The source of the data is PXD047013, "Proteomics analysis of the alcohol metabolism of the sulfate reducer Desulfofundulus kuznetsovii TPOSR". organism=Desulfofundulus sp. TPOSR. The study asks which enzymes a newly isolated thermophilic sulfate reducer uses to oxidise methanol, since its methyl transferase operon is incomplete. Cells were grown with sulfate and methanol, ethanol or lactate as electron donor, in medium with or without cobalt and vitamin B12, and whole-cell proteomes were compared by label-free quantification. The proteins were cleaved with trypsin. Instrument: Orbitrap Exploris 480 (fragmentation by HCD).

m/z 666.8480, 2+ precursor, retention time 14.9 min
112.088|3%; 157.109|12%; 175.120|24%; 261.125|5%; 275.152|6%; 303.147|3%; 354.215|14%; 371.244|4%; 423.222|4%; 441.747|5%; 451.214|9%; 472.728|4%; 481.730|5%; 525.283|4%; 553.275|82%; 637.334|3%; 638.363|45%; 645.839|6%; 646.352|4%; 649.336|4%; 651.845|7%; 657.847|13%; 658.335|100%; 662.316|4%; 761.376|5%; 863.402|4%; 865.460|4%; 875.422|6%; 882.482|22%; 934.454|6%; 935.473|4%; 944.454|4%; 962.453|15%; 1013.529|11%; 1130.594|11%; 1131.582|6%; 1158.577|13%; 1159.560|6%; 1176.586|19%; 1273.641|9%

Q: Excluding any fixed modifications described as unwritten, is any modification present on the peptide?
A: No, nothing to report.

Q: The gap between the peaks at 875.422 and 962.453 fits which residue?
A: The observed gap, 87.031, agrees with the residue mass of serine (S), 87.032.

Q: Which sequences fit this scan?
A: RYMPGGVNSPVR - confident, 99%

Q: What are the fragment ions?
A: 175.120 (y1); 371.244 (y3); 882.482 (y9); 441.747 (y9++); 1013.529 (y10); 1176.586 (y11); 451.214 (b3); 662.316 (b6); 761.376 (b7); 875.422 (b8); 962.453 (b9); 481.730 (b9++); 1158.577 (b11); 157.109 (y1-H2O); 354.215 (y3-NH3); 865.460 (y9-NH3); 1159.560 (y11-NH3); 303.147 (b2-NH3); 472.728 (b9-H2O++); 423.222 (a3); 934.454 (a9); 657.847 (prec-H2O++); 658.335 (prec-NH3++); 112.088 (imm R-NH3)